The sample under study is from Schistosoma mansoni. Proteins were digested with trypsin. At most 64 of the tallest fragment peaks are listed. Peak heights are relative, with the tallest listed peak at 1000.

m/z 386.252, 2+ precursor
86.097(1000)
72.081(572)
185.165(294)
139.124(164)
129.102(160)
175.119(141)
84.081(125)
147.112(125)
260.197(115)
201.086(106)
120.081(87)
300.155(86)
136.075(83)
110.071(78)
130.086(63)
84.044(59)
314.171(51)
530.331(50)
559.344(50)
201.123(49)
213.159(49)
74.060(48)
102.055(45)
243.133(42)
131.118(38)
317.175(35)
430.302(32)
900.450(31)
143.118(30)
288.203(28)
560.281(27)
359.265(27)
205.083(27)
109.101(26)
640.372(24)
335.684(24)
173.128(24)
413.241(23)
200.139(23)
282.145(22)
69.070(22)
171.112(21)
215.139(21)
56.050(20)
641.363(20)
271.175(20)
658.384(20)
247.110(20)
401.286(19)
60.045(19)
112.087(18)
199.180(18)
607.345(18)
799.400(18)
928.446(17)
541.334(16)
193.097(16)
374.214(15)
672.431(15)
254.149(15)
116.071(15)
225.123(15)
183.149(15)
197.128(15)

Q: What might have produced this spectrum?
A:
#1 VIEAVLK (confident)

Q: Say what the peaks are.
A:
y1+	147.112
y2+	260.197
y3+	359.265
y4+	430.302
y5+	559.344
y6+	672.431
b2+	213.159
b4+	413.241
y1-H2O+	129.102
y1-NH3+	130.086
y5-H2O+	541.334
a2+	185.165
AV-CO internal	143.118
AV internal	171.112
EA internal	201.086
IE-CO internal	215.139
IE-H2O internal	225.123
IE internal	243.133
EAV-H2O internal	282.145
EAV internal	300.155
IEA internal	314.171
imm(V)	72.081
imm(E-H2O)	84.044
imm(K-NH3)	84.081
imm(L/I)	86.097
imm(E)	102.055

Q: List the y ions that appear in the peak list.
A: y1, y2, y3, y4, y5 and y6.

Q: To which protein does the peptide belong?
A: Isocitrate dehydrogenase [NAD] subunit, mitochondrial (G4V5Y0), residues 385 to 391.

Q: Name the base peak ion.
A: m/z 86.097 is due to imm(L/I), that is, the immonium ion of leucine or isoleucine.